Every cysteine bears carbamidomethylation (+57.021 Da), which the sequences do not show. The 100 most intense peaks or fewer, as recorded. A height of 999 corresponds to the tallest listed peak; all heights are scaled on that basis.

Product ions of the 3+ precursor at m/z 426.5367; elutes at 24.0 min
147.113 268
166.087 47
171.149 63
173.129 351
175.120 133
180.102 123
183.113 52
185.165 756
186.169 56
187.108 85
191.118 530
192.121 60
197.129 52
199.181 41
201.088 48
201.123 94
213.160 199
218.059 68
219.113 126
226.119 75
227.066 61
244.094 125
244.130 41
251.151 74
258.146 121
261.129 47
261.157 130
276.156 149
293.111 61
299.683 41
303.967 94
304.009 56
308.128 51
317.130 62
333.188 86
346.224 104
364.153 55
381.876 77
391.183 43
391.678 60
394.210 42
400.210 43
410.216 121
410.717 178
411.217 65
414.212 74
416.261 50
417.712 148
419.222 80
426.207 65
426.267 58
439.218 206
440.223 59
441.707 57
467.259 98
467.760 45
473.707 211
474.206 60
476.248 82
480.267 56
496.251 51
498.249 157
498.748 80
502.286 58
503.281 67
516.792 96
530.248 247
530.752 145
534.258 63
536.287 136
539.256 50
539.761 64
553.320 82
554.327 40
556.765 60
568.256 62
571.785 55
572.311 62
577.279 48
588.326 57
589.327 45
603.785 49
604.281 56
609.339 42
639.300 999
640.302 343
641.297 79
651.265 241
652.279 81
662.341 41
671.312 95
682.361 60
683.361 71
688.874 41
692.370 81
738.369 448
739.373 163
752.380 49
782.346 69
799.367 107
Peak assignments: 147.113: y(1); 261.157: y(2); 419.222: y(4); 534.258: y(5); 671.312: y(6); 799.367: y(7); 530.248: y(9)^2+; 603.785: y(10)^2+; 219.113: b(2); 473.707: b(8)^2+; 244.130: y(2)-17; 782.346: y(7)-17; 391.183: y(7)-18^2+; 391.678: y(7)-17^2+; 498.249: y(9)-64^2+; 571.785: y(10)-64^2+; 191.118: a(2); 639.300: parent^2+; 192.121: a(2) iso1; 474.206: b(8)^2+ iso1; 498.748: y(9)-64^2+ iso1; 530.752: y(9)^2+ iso1; 604.281: y(10)^2+ iso1
Top hit: AFLM[Oxidation]QHDSANK
Match confidence: very high
Modifications: oxidation on M4
Formula: C54H84N16O18S
Calculated mass: 1276.5870 Da
Explained intensity: 33%
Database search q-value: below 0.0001
Observed mass: 1276.588 Da
Residues whose order the peaks leave open: L3-M4

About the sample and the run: The material is from Bos taurus. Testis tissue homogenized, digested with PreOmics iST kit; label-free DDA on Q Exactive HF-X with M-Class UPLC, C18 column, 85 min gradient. Sample details: material: testes parenchyma. Proteins were subjected to digestion with trypsin. Which fragmentation method? HCD.